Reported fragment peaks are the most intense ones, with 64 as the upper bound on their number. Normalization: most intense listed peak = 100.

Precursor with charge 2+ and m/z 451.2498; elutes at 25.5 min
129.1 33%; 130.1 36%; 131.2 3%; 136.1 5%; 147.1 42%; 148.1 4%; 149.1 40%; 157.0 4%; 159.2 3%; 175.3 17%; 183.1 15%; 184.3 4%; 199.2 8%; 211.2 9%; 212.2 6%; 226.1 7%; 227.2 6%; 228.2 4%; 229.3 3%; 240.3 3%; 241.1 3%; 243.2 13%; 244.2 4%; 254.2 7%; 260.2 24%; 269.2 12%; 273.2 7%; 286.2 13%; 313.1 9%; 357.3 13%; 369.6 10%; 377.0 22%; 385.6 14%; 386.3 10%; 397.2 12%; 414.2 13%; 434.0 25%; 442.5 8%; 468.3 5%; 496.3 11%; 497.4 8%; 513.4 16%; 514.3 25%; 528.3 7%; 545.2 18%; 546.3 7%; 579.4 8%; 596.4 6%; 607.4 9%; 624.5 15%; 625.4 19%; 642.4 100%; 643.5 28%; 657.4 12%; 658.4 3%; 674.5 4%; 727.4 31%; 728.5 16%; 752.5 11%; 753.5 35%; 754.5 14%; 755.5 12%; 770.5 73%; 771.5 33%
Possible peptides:
1. MQERPIK - 0.99
PTMs: none; Calculated monoisotopic mass: 900.4851 Da; Error: -0.1 ppm; Cleavages seen: 5 of 6; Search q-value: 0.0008; Protein: 3-phosphoshikimate 1-carboxyvinyltransferase (aroA, A0AAC9GI38); Observed mass: 900.485 Da
Marked peaks: 147.1 (y(1)) | 357.3 (y(3)) | 513.4 (y(4)) | 642.4 (y(5)) | 770.5 (y(6)) | 545.2 (b(4)) | 129.1 (y(1)-H2O) | 130.1 (y(1)-NH3) | 496.3 (y(4)-NH3) | 625.4 (y(5)-NH3) | 752.5 (y(6)-H2O) | 753.5 (y(6)-NH3) | 528.3 (b(4)-NH3) | 243.2 (b(2)-NH3 or y(2)-NH3) | 260.2 (b(2) or y(2)) | 442.5 (p-H2O 2+) | 546.3 (b(4) isotope) | 643.5 (y(5) isotope) | 754.5 (y(6)-NH3 isotope) | 771.5 (y(6) isotope)

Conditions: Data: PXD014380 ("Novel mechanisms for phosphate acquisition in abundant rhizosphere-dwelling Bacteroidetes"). The biological material was derived from Flavobacterium sp. 316. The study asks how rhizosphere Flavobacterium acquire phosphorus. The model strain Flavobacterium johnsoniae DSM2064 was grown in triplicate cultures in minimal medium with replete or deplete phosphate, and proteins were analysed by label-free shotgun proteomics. Experimental condition: strain: DSM2064 (UW101); treatment: phosphate replete; dose: 1.4 mM KH2PO4; medium: Minimal A medium with glucose. Enzyme: trypsin. Measured on Orbitrap Fusion ETD. Fragment m/z values are accurate only to about 0.5.